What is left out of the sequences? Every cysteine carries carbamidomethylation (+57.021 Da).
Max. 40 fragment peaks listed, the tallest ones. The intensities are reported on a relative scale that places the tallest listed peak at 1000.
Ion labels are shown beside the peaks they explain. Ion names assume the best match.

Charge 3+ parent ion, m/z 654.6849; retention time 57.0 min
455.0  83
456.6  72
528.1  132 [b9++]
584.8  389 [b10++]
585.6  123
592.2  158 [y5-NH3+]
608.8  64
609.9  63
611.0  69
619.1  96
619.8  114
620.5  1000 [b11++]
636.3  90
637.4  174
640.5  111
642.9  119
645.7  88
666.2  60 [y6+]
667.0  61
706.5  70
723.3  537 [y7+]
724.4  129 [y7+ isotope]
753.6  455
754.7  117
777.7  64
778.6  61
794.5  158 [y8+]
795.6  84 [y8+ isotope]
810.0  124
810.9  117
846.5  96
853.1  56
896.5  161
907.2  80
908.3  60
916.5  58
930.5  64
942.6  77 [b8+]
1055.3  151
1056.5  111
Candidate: ITGEIW[Dioxidation]PLILAGGNSNFK 35%; else other 65%

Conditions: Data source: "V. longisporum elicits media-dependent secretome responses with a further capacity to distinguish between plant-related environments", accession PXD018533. Species sampled: Verticillium longisporum. Sample details: strain: Vl43; material: culture supernatant (exoproteome); medium: simulated xylem medium; time: 4 days in test medium after 4 days pre-culture. Proteins were cut into peptides with trypsin. Which instrument and fragmentation? LTQ Orbitrap Velos and CID. Expect fragment mass errors of up to 0.5 m/z.